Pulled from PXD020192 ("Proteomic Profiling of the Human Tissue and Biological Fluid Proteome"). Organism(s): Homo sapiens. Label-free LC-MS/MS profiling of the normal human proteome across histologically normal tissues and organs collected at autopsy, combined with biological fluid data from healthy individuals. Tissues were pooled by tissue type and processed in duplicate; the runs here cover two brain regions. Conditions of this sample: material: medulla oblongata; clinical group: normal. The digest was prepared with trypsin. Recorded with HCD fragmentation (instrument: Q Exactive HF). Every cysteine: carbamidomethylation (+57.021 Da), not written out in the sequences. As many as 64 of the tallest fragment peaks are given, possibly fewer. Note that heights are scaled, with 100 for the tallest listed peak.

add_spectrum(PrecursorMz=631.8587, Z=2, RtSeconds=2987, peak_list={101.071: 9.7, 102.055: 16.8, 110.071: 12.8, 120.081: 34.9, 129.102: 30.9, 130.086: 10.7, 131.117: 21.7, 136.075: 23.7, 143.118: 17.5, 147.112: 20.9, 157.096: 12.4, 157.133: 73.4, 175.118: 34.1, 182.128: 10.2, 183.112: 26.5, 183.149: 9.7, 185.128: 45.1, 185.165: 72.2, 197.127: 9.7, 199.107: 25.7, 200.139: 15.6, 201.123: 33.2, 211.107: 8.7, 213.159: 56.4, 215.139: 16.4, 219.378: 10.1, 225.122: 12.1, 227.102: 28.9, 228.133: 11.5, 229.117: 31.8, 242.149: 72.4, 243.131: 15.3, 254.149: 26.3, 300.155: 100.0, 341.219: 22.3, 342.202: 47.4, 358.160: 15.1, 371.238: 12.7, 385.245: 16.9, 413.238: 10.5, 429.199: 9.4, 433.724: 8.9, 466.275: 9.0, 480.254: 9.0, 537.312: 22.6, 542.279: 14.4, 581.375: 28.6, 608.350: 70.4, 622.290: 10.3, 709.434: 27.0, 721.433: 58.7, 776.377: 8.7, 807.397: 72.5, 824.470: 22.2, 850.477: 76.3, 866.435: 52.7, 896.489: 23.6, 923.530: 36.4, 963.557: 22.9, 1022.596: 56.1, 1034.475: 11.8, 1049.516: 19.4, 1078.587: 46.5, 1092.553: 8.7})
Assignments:
| m/z | ion |
|---|---|
| 147.112 | y1 +K |
| 466.275 | y3 +YR |
| 537.312 | y4 +A |
| 608.350 | y5 +A |
| 721.433 | y6 +I |
| 850.477 | y7 +E |
| 963.557 | y8 +I |
| 1078.587 | y9 +D |
| 185.128 | b2 +AL |
| 300.155 | b3 +D |
| 413.238 | b4 +I |
| 542.279 | b5 +E |
| 129.102 | y1-H2O |
| 130.086 | y1-NH3 |
| 157.133 | a2 |
| 385.245 | a4 |
| 342.202 | internal LDI |
| 358.160 | internal DIE |
| 102.055 | imm(E) |
| 136.075 | imm(Y) |
Possible identities: {"ALDIEIAAYRK": "99%"}
PTMs: none | Formula: C57H95N15O17 | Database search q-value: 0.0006 | Observed mass: 1261.703 Da | Termini: one end was not made by the enzyme | Residues whose order the peaks leave open: A1-L2, Y9-R10